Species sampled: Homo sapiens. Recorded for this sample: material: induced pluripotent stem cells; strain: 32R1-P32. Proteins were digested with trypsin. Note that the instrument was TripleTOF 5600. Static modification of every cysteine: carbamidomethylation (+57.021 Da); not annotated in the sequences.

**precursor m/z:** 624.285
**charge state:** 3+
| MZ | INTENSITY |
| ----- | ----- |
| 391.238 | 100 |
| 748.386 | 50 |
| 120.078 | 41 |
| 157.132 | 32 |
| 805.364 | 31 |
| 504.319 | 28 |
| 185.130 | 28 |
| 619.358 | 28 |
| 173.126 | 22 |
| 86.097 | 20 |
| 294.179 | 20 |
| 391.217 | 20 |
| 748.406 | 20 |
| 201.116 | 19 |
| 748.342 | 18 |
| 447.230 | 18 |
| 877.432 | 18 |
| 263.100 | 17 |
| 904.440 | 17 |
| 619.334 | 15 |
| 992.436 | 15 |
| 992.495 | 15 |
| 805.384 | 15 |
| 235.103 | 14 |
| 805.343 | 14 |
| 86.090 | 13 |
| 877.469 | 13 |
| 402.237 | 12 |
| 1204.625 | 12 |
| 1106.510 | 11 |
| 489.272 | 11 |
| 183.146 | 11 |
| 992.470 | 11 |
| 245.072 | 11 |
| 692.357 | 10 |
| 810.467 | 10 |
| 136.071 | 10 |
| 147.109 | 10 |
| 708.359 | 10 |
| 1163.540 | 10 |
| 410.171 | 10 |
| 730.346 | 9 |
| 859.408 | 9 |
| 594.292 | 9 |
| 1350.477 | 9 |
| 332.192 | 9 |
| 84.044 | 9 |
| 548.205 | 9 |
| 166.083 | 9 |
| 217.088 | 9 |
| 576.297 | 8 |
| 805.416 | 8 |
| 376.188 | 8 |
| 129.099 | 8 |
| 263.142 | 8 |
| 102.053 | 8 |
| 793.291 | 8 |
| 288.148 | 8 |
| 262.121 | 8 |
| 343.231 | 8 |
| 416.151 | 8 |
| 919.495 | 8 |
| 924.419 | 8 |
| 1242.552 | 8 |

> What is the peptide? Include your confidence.
ALFDFNGNDEEDLPFK
Confidence: 99%

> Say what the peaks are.
294.179: y2 | 391.238: y3 | 504.319: y4 | 619.334: y5 | 748.386: y6 | 877.432: y7 | 992.470: y8 | 1106.510: y9 | 1163.540: y10 | 185.130: b2 | 332.192: b3 | 447.230: b4 | 594.292: b5 | 859.408: y7-H2O | 748.342: b7-NH3 | 157.132: a2 | 262.121: int(FN) | 376.188: int(LFD) | 410.171: int(FDF) | 84.044: imm. E-H2O | 86.097: imm. L/I | 120.078: imm. F

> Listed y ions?
y2, y3, y4, y5, y6, y7, y8, y9 and y10.

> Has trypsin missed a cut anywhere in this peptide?
Count: 0.

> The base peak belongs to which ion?
The ion at m/z 391.238 is y3, corresponding to the last 3 residues (PFK), charge 1+.

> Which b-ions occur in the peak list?
b2, b3, b4 and b5.